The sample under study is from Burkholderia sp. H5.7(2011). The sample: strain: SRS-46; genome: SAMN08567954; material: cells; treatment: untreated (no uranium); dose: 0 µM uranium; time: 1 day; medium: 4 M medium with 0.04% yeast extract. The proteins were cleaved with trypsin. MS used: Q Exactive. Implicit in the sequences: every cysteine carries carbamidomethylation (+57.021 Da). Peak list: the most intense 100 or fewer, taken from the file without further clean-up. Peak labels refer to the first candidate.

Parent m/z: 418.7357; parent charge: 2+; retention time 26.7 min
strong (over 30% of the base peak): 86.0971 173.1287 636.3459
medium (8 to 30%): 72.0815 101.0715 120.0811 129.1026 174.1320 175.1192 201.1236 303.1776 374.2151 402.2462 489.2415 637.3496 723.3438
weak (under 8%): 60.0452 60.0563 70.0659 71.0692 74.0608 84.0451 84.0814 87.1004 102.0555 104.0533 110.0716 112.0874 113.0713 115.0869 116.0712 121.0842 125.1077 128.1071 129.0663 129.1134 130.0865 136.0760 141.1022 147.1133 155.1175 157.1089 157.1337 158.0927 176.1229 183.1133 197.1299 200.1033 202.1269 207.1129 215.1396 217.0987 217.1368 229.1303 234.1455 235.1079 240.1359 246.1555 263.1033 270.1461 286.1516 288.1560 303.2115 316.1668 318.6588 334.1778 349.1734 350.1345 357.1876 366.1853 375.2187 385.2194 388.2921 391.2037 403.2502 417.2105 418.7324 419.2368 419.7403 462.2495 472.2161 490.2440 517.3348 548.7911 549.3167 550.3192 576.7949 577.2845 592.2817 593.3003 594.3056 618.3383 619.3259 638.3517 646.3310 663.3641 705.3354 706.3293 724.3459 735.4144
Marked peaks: 175.12 (y1+ +R), 246.16 (y2+ +A), 303.18 (y3+ +G), 402.25 (y4+ +V), 549.32 (y5+ +F), 636.35 (y6+ +S), 735.41 (y7+ +V), 201.12 (b2+ +TV), 288.16 (b3+ +S), 157.11 (y1-H2O+), 158.09 (y1-NH3+), 229.13 (y2-NH3+), 286.15 (y3-NH3+), 385.22 (y4-NH3+), 618.34 (y6-H2O+), 619.33 (y6-NH3+), 183.11 (b2-H2O+), 270.15 (b3-H2O+), 74.06 (a1+), 173.13 (a2+), 418.73 (prec++), 101.07 (internal-GA-CO), 129.07 (internal-GA), 207.11 (internal-SF-CO), 217.10 (internal-SF-H2O), 235.11 (internal-SF), 316.17 (internal-VSF-H2O), 334.18 (internal-VSF), 60.05 (immonium S), 72.08 (immonium V), 112.09 (immonium R-NH3), 120.08 (immonium F), 129.11 (immonium R), 121.08 (immonium F M+1), 174.13 (a2+ M+1), 176.12 (y1+ M+1), 202.13 (b2+ M+1), 403.25 (y4+ M+1), 550.32 (y5+ M+1), 637.35 (y6+ M+1), 638.35 (y6+ M+2)
Interpretation: TVSFVGAR, probability 0.99
Mods: none
Formula: C37H61N11O11
Theoretical neutral mass: 835.4552 Da
Share of listed intensity explained: 64%
Cleavages seen: 7 of 7
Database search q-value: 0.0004
Stretches of unproven order: none